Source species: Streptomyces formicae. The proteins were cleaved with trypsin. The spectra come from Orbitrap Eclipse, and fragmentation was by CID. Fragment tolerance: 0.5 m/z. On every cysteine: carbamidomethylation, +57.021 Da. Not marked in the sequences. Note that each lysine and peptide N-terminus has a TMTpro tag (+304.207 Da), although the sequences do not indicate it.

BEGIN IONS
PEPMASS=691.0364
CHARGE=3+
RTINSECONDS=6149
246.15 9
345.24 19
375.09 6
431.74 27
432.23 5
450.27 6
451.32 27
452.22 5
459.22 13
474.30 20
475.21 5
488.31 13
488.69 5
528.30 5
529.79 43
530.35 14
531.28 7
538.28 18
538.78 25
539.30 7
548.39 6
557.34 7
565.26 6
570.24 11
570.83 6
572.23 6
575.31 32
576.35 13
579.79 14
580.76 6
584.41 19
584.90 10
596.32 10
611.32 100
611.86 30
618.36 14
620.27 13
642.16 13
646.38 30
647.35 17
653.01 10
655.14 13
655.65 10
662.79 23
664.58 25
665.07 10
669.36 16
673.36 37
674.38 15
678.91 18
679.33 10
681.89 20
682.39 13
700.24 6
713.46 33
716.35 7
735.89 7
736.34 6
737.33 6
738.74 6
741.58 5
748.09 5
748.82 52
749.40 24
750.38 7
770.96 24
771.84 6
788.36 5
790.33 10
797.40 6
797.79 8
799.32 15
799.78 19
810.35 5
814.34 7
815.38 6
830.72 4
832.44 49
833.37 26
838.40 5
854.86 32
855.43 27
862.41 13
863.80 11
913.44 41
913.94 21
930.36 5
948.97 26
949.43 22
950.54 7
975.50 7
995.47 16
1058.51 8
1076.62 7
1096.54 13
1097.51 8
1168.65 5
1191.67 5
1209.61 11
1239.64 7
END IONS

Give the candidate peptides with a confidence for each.
- AGANMILTYWATEVAR (99%)

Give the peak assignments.
246.15 is y2, 345.24 is y3, 474.30 is y4, 475.21 is y4 M+1, 529.79 is b8-H2O++, 538.78 is b8++, 557.34 is y5-H2O, 575.31 is y5, 576.35 is y5 M+1, 611.32 is b9-H2O++, 618.36 is b4, 620.27 is b9++, 646.38 is y6, 653.01 is y11-H2O++, 713.46 is b10++, 748.82 is b11++, 749.40 is b5, 750.38 is b5 M+1, 799.78 is b12++, 814.34 is y7-H2O, 832.44 is y7, 833.37 is y7 M+1, 854.86 is b13-H2O++, 862.41 is b6, 913.44 is b14++, 948.97 is b15++, 975.50 is b7, 995.47 is y8, 1076.62 is b8, 1096.54 is y9, 1097.51 is y9 M+1, 1191.67 is y10-H2O, 1209.61 is y10, 1239.64 is b9

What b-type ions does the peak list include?
b4, b5, b6, b7, b8, b9, b10, b11, b12, b14 and b15.

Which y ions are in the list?
y2, y3, y4, y5, y6, y7, y8, y9 and y10.